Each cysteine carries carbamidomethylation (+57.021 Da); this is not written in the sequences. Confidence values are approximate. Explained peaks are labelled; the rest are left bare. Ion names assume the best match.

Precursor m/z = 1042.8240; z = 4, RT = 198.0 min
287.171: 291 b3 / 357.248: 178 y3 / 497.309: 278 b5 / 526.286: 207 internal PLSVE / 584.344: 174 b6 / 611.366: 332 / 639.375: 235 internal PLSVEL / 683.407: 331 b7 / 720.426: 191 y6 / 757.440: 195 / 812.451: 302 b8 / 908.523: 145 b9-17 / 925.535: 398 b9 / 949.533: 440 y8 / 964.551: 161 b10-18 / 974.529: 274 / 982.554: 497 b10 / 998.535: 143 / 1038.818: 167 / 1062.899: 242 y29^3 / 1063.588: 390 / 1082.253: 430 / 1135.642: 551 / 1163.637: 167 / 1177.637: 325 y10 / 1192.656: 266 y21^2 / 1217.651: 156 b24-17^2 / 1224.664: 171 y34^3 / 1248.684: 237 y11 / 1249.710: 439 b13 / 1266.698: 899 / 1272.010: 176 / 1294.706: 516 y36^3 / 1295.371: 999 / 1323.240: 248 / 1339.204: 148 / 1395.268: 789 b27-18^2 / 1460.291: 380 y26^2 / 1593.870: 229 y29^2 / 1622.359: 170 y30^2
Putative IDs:
1. TGKPLSVELGPGIMGSIFDGIQRPLKDIADITQSIYIPK - strong
Mods: none
Precursor error: +0.4 ppm
Bonds covered: 14 of 38
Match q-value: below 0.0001
Source protein: V-type proton ATPase catalytic subunit A (vha-13, Q9XW92)
Protein positions: 71-109
Taxon: Caenorhabditis elegans
Precursor neutral mass: 4167.267 Da
Residues whose order the peaks leave open: T1-K3, P4-L5, P11-I13, M14-F18, D19-I28, D30-I31, T32-Q33, S34-Y36, I37-K39

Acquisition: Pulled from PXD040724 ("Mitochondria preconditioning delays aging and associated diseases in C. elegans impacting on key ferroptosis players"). Organism of origin: Caenorhabditis elegans. Experimental condition: material: whole worms; extract: tryptic digest of worm lysate. Digestion of the proteins employed trypsin. Spectra were acquired on Q Exactive.